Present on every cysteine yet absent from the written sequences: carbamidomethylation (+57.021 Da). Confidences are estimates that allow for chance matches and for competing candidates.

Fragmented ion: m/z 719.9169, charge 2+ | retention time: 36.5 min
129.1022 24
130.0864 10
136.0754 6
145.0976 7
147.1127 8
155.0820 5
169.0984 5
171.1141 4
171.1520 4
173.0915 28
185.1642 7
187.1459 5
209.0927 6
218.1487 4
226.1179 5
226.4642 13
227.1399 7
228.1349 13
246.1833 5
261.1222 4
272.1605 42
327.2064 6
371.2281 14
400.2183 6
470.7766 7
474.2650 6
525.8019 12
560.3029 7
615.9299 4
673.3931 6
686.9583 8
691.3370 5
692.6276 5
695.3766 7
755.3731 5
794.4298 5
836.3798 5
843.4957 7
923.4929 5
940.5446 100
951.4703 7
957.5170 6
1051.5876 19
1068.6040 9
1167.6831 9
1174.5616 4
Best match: TAVVQPGLLNAEVK - very high, 99%
Modified residues: none; Molecular formula: C64H111N17O20; Monoisotopic mass: 1437.8191 Da; Matched intensity: 70%; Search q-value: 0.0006; Observed mass: 1437.819 Da; Order taken from the database: T1-A2, G7-L8, N10-E12
Assigned peaks:
129.1022  y1-18
130.0864  y1-17
145.0976  a2
147.1127  y1
155.0820  b2-18
171.1141  internal AV
173.0915  b2
226.1179  internal QP
228.1349  internal VQ
246.1833  y2
272.1605  b3
371.2281  b4
470.7766  y9^2
525.8019  y10-18^2
560.3029  y5
673.3931  y6
843.4957  y8
940.5446  y9
1051.5876  y10-17
1068.6040  y10
1167.6831  y11

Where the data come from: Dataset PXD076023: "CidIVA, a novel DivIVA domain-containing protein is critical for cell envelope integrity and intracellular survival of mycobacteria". Sample details: organism: Mycobacterium smegmatis; material: cell lysate immunoprecipitate; treatment: anti-FLAG pull-down; time: 12 h growth. Digestion of the proteins employed trypsin. Setup: orbitrap, HCD.